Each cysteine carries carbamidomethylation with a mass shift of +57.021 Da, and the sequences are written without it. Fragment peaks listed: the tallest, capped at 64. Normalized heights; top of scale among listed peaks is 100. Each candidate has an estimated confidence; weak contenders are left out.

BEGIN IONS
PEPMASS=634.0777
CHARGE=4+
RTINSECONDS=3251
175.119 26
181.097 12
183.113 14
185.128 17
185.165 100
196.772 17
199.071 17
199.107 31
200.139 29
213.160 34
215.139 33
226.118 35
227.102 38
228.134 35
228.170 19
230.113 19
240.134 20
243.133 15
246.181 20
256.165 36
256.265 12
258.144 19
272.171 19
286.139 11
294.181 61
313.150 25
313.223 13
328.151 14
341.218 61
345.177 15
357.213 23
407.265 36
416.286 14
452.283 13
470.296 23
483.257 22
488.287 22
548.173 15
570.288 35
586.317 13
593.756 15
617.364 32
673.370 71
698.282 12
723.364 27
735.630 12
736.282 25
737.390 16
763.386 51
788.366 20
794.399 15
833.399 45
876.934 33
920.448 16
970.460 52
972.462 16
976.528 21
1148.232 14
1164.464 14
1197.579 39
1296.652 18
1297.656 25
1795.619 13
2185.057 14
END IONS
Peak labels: a2 = 185.165, y6 = 673.370, y8 = 970.460, y13++ = 763.386, y7 = 833.399, y10 = 1197.579, b2 = 213.160, internal PQS = 313.150, y11 iso1 = 1297.656, internal VKE = 357.213, b4 = 470.296, internal KEPQ = 483.257, y2 = 246.181, y2-H2O = 228.170, y11 = 1296.652, internal PET = 328.151, y4 = 416.286, b4-H2O = 452.283
Top candidate: LVKEPQSPETQVNIHCPCGLVK (90%)
Mods: only the fixed ones
Chemical formula: C109H181N31O34S2
Protein's organism: Dicentrarchus labrax
Neutral mass: 2532.282 Da

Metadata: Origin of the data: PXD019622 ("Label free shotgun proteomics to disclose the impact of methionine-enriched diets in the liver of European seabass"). The sample material stems from Dicentrarchus labrax. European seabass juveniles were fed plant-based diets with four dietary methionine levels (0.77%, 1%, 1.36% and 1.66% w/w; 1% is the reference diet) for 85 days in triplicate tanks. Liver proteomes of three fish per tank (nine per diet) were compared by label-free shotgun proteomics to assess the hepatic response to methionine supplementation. Sample conditions: material: liver; time: 85 days of feeding. Protease used: trypsin. Analysis was carried out on Q Exactive.